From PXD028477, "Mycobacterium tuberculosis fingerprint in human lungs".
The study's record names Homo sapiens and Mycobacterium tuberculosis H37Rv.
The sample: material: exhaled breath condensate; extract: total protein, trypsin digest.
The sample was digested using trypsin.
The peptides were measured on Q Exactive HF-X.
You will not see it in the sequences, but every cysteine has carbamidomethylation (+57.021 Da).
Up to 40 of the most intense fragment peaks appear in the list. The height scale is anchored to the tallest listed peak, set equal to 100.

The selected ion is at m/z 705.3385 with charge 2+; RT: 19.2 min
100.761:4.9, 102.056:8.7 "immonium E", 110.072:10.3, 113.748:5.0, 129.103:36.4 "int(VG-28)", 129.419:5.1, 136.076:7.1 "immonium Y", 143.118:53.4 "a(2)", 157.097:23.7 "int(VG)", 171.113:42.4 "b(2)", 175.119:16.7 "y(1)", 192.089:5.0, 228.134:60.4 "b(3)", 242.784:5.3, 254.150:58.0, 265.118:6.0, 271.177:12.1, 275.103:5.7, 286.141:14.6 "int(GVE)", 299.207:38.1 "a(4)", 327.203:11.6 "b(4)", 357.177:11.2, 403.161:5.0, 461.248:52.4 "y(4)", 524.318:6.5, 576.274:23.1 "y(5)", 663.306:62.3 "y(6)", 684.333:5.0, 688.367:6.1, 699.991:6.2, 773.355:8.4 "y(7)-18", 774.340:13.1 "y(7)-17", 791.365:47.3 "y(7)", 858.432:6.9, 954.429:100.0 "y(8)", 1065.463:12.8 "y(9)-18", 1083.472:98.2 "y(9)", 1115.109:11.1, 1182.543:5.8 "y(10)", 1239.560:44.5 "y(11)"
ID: AVGVEYQSDGQTR (0.99)
Mods: none
Intensity explained: 82%
Backbone bonds with an ion: 9 of 12
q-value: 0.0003
Protein match: Uncharacterized GMC-type oxidoreductase Rv1279 (Rv1279, P9WMV5)
Species: Mycobacterium tuberculosis
Residues whose order the peaks leave open: A1-V2, G10-T12